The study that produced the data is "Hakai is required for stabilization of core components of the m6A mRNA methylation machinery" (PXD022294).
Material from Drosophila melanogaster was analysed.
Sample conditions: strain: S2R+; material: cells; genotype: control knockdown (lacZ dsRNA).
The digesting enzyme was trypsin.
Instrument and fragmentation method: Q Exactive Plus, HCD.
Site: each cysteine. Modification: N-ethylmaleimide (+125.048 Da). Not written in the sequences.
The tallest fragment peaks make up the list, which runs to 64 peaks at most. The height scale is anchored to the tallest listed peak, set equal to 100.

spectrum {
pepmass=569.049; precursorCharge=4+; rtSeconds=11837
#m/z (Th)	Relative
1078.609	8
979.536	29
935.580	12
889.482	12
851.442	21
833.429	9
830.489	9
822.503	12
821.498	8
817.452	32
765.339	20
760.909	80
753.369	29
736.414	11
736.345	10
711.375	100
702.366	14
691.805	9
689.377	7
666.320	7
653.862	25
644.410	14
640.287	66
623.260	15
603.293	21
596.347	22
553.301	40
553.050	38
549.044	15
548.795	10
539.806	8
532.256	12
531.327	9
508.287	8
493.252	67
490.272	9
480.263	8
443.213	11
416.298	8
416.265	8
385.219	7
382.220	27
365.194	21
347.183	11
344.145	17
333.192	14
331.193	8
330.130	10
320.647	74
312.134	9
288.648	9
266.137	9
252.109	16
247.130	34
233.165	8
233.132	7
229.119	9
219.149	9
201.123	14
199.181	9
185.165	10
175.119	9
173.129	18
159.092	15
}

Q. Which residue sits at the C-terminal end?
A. Lysine, K.

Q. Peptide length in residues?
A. 18 residues long.

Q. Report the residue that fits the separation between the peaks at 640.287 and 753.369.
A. The two peaks differ by 113.082; this matches leucine or isoleucine (L/I), residue mass 113.084.

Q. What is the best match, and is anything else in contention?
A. {"HNLQM[Oxidation]LVDDLVKDKQFWK": "99%"}

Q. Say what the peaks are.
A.
imm W	159.092
internal DL-CO	201.123
internal DL	229.119
b4^2	247.130
b2	252.109
b5-NH3^2	312.134
b5^2	320.647
internal VDD	330.130
y2	333.192
internal DDL	344.145
b3-H2O	347.183
b3	365.194
internal LVDD	443.213
y3	480.263
y7^2	490.272
b4	493.252
y8^2	539.806
precursor-CH4SO^4	553.050
precursor-CH4SO^4 iso1	553.301
y9^2	596.347
b5-NH3	623.260
b5	640.287
y10^2	653.862
b6-CH4SO	689.377
y11-H2O^2	702.366
y11^2	711.375
b6-NH3	736.345
y5	736.414
b6	753.369
y12^2	760.909
y13^2	817.452
b14^2	833.429
y6	851.442
y7	979.536
y8	1078.609